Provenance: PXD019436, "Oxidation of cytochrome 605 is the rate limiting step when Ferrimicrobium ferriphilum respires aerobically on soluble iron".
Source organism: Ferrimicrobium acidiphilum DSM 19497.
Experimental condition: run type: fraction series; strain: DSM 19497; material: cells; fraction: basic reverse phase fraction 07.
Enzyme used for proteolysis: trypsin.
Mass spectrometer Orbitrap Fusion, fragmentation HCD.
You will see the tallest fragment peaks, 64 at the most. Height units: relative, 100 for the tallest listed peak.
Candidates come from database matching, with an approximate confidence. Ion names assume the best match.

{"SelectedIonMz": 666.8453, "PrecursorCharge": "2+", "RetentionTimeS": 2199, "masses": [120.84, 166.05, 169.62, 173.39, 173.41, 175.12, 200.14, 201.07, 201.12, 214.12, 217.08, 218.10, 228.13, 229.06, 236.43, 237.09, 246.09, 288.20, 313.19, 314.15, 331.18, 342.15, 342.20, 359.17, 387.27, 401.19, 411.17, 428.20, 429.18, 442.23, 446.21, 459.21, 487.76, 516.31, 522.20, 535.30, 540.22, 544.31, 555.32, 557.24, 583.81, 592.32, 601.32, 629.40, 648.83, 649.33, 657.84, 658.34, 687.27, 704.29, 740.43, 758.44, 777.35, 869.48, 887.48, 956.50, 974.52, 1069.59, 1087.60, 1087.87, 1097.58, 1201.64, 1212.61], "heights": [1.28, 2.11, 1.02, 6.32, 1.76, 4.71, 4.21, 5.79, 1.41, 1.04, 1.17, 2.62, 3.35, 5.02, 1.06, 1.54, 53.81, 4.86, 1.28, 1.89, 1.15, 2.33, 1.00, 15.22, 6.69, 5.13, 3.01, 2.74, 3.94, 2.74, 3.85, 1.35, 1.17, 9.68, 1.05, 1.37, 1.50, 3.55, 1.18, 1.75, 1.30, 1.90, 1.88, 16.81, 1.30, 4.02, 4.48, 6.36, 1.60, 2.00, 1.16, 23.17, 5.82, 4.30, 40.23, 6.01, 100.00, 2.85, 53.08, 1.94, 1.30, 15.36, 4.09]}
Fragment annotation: 175.12 is y1, 200.14 is int NL-28, 201.12 is int LS, 217.08 is int SE, 218.10 is a2, 228.13 is int NL, 229.06 is b2-17, 246.09 is b2, 288.20 is y2, 331.18 is a3, 342.15 is b3-17, 359.17 is b3, 387.27 is y3, 428.20 is b4-18, 429.18 is b4-17, 446.21 is b4, 459.21 is int LSEE, 487.76 is y8^2+, 516.31 is y4, 535.30 is y9-18^2+, 544.31 is y9^2+, 557.24 is b5-18, 592.32 is y10-18^2+, 601.32 is y10^2+, 629.40 is y5, 657.84 is precursor-18^2+, 658.34 is precursor-17^2+, 704.29 is b6, 740.43 is y6-18, 758.44 is y6, 869.48 is y7-18, 887.48 is y7, 956.50 is y8-18, 974.52 is y8, 1069.59 is y9-18, 1087.60 is y9, 1201.64 is y10
Proposed peptide: MNLSEELEVIR, confident, 99%
PTMs: none; Calculated mass: 1331.6755 Da; Error: +0.4 ppm; Bond coverage: 10 of 10; Protein: SPBc2 prophage-derived glycosyltransferase SunS (sunS1, A0A0D8FWE2); Order not fixed by the main ion series: none